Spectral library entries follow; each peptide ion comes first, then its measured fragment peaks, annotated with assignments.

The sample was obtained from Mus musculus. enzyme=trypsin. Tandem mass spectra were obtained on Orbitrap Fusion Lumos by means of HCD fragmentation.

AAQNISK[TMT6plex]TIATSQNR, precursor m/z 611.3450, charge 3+
143.081		10 = b2
175.118		9 = y1
178.201		26
195.076		5
200.103		6 = internal AQ
225.098		6
226.082		7
230.170		33 = cleaved tag
243.108		16 = internal QN
244.092		6
271.140		9 = b3
272.135		6 = y2-17
302.153		7
311.171		7
343.672		8
359.213		30
368.156		6 = b4-17
376.275		39
379.209		10
385.183		13 = b4
427.286		13 = internal SK[TMT6plex]-18
445.297		10 = internal SK[TMT6plex]
447.313		60
453.245		6
456.265		8
504.252		10 = y4
528.334		14 = internal SK[TMT6plex]T-18
530.350		20
546.345		11 = internal SK[TMT6plex]T
594.348		14
603.301		19
605.300		23 = y5
624.367		17 = y9(2+)
631.433		6
640.351		10
641.382		11
641.418		5
658.327		7 = y6-18
658.409		6
658.878		9 = y10-18(2+)
659.426		6 = internal ISK[TMT6plex]T
667.883		100 = y10(2+)
672.425		6 = internal NISK[TMT6plex]
676.337		98 = y6
686.337		15
704.349		31
724.425		28 = y11(2+)
739.418		6
772.935		11 = y12-17(2+)
781.447		42 = y12(2+)
789.421		24 = y7
803.417		12
826.451		5
836.963		9 = y13-17(2+)
860.464		6
890.467		41 = y8
947.498		10
948.502		10
1011.498		5
1028.509		7
1029.513		8
1177.630		10
1178.633		11
1404.756		7
Estimated confidence: 99%

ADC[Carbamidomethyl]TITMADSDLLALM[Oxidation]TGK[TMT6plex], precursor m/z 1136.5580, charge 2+
133.043		16 = imm(C(cam))
141.066		6
153.066		6
171.076		10
178.204		53
187.071		26 = b2
187.144		8
197.128		6
215.139		9
230.170		36 = cleaved tag
233.095		10
234.090		7
244.075		15
256.093		15
262.085		9
268.092		10
276.065		8
298.176		8
316.150		7 = internal SDL
318.093		6 = internal DSD
321.119		12
339.130		57
347.102		16 = b3
357.141		33
357.159		11
359.102		8
376.276		33 = y1
389.130		8 = internal ADSD
401.149		7
419.160		6 = internal TMAD
430.139		19 = b4-18
433.297		54 = y2
448.150		9 = b4
472.186		7
534.345		54 = y3
542.314		8
543.223		8 = b5-18
615.298		6
617.382		74 = y4-64
626.259		6
644.270		6 = b6-18
662.282		7 = b6
681.380		26 = y4
730.466		78 = y5-64
734.302		6
794.464		26 = y5
801.503		100 = y6-64
865.501		31 = y6
914.587		47 = y7-64
978.584		13 = y7
1027.670		36 = y8-64
1091.668		6 = y8
1142.698		19 = y9-64
1229.729		35 = y10-64
1293.729		7 = y10
1326.741		6
1344.756		38 = y11-64
1408.756		7 = y11
1415.793		43 = y12-64
1479.790		9 = y12
1546.834		18 = y13-64
1629.864		6
1647.880		24 = y14-64
1711.877		8 = y14
Estimated confidence: 99%

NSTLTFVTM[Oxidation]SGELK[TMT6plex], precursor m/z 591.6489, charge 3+
120.081		23 = imm(F)
157.060		9
166.086		14
167.081		5
171.076		5
174.087		13 = a2
178.197		6
178.204		59
184.071		4 = b2-18
185.055		5 = b2-17
185.092		7
187.144		8 = internal TL-28
197.128		9 = internal TL-18
201.123		4 = internal VT
202.082		17 = b2
212.103		4
214.053		8
215.139		10 = internal TL
219.149		7
221.128		19 = internal TF-28
230.170		25 = cleaved tag
231.079		5 = internal TM[Oxidation]-18
249.090		10 = internal TM[Oxidation]
249.123		19 = internal TF
267.109		8
267.134		10
268.092		6
284.161		5
285.119		17 = b3-18
298.176		10 = internal TLT-18
303.130		7 = b3
316.186		4 = internal TLT
336.122		4 = internal TM[Oxidation]S
344.197		7
348.191		4 = internal TFV
359.171		4
360.156		5
376.276		100 = y1
377.181		4
398.203		5 = b4-18
445.262		5
489.360		73 = y2
499.250		4 = b5-18
531.309		6
558.302		5
559.303		66
618.402		17 = y3
628.310		4
630.377		32
646.318		4 = b6-18
657.372		4
658.372		65
675.423		40 = y4
744.446		12 = y5-18
761.417		5
762.455		53 = y5
772.443		4
789.412		31
806.436		4
845.492		13 = y6-64
917.469		8
928.528		6
946.540		14 = y7-64
1011.541		4
Estimated confidence: 99%